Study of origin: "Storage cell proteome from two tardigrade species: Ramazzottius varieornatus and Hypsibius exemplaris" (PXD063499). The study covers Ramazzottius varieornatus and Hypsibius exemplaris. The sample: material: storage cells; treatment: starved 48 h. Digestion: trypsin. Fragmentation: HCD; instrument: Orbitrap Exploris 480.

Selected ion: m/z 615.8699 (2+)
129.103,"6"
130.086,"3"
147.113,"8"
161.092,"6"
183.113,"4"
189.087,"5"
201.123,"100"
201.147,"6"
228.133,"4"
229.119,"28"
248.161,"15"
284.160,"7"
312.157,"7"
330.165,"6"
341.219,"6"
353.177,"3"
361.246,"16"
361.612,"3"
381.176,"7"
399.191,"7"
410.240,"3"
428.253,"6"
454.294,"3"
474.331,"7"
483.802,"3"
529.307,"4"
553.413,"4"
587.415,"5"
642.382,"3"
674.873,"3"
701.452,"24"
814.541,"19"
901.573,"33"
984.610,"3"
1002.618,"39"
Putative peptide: DLTSINLLLTK
Probability: 99%
Modified residues: none; Formula: C55H99N13O18; Backbone bonds with an ion: 9 of 10; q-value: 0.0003; Measured neutral mass: 1229.725 Da
Explained peaks: 201.123 a2, 1002.618 y9, 901.573 y8, 229.119 b2, 701.452 y6, 814.541 y7, 361.246 y3, 248.161 y2, 147.113 y1, 474.331 y4, 312.157 b3-H2O, 399.191 b4-H2O, 330.165 b3, 161.092 internal-TS-CO, 129.103 y1-H2O, 341.219 internal-INL, 428.253 internal-SINL, 587.415 y5, 189.087 internal-TS, 228.133 internal-IN, 984.610 y9-H2O, 130.086 y1-NH3